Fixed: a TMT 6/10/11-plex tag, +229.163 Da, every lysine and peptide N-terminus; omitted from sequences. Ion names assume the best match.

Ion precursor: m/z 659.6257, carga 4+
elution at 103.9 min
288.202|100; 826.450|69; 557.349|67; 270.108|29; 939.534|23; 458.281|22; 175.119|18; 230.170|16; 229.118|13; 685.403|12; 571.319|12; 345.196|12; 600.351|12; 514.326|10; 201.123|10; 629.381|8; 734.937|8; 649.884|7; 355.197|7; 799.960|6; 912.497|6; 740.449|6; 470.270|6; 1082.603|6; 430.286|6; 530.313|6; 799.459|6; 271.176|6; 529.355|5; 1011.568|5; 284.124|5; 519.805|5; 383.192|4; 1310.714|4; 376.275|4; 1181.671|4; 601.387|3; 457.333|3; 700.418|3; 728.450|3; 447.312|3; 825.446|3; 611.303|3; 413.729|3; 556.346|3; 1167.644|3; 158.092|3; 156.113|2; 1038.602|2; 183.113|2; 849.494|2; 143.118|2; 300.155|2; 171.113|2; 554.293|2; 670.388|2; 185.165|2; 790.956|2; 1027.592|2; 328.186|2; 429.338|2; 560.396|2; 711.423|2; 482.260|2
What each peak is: 175.12 -> y1; 288.20 -> y2; 571.32 -> y5; 670.39 -> y6; 514.33 -> y7^2; 600.35 -> y9^2; 649.88 -> y10^2; 685.40 -> y11^2; 734.94 -> y12^2; 799.46 -> y13^2; 345.20 -> b1; 458.28 -> b2; 557.35 -> b3; 711.42 -> b5; 826.45 -> b6; 939.53 -> b7; 1038.60 -> b8; 1167.64 -> b9; 158.09 -> y1-NH3; 271.18 -> y2-NH3; 554.29 -> y5-NH3; 430.29 -> a2; 529.36 -> a3; 143.12 -> internal VA-CO; 171.11 -> internal VA; 201.12 -> internal DI-CO; 229.12 -> internal DI; 270.11 -> internal PGD; 284.12 -> internal PAD; 300.16 -> internal EVA; 328.19 -> internal DIV; 383.19 -> internal PGDI; 429.34 -> internal KV-CO; 457.33 -> internal KV; 482.26 -> internal PGDIV; 530.31 -> internal GDK; 611.30 -> internal PGDIVE; 629.38 -> internal VGDK; 230.17 -> intact tag; 799.96 -> y13^2+i
Suggested sequence: DIVPGDIVEVAVGDKVPADIR, probability 60% / DIVPGDIVEVAVGDKVPADLR, probability 35%
Precursor neutral mass: 2634.474 Da

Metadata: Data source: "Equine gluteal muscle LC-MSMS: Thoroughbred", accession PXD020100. Sample from Equus caballus. Recorded for this sample: strain: Thoroughbred; material: gluteus medius muscle; mixed groups: 5 RER-susceptible and 5 control horses in one TMT11 multiplex. Enzyme used for proteolysis: trypsin. Instrument = Q Exactive HF.